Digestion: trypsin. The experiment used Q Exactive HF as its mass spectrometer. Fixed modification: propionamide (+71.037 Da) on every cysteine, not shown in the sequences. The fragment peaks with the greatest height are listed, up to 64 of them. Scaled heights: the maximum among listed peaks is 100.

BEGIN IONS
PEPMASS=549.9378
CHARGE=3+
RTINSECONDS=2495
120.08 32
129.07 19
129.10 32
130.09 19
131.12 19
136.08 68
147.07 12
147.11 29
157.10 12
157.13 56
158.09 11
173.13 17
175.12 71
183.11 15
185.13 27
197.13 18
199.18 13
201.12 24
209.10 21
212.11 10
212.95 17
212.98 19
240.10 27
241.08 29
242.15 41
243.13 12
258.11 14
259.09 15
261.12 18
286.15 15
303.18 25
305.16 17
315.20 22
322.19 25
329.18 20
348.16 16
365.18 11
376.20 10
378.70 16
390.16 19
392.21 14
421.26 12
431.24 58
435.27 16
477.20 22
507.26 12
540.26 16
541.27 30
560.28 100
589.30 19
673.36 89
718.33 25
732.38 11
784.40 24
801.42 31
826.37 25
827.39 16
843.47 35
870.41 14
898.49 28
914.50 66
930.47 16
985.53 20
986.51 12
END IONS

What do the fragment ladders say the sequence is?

Precursor m/z 549.9378 at 3+ works out to 1646.792 Da neutral mass.

y series, reading in from the C-terminus, initial value water plus a proton (19.018):
y1 175.12: +156.10 = R
y2 303.18: +128.06 = Q
y3 431.24: +128.06 = Q
y4 560.28: +129.04 = E
y5 673.36: +113.08 = L/I
y6 801.42: +128.06 = Q
y7 930.47: +129.05 = E
End of the y ladder to MH+: 717.33 = a gap, left open

b-ion series, N-terminus onward, starting at 1.007 (a proton):
b2 242.15: +241.14 = possibly L/I + Q
b3 329.18: +87.03 = S
b5 589.30: +260.12 = possibly L/I + M(+15.99), or P + Y
b6 718.33: +129.03 = E

Putting the steps together: [gap 241.14]S[gap 260.12]EEQLEQQR. This is not a full sequence. L is written for L/I.

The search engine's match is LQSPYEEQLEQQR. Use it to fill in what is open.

The gap of 241.14 is LQ, calculated 241.143.
The gap of 260.12 is PY, calculated 260.116.
Peptide mass: 1646.790 Da (calculated).

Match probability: 0.99
Fragment matches: immonium Y 136.08; y_1-NH3 158.09; y_1 175.12; b_2 242.15; y_2-NH3 286.15; y_2 303.18; b_3 329.18; int SPY 348.16; int PYE 390.16; y_6-H2O++ 392.21; y_3 431.24; int SPYE 477.20; y_4 560.28; b_5 589.30; y_5 673.36; b_6 718.33; y_6-NH3 784.40; y_6 801.42; y_7 930.47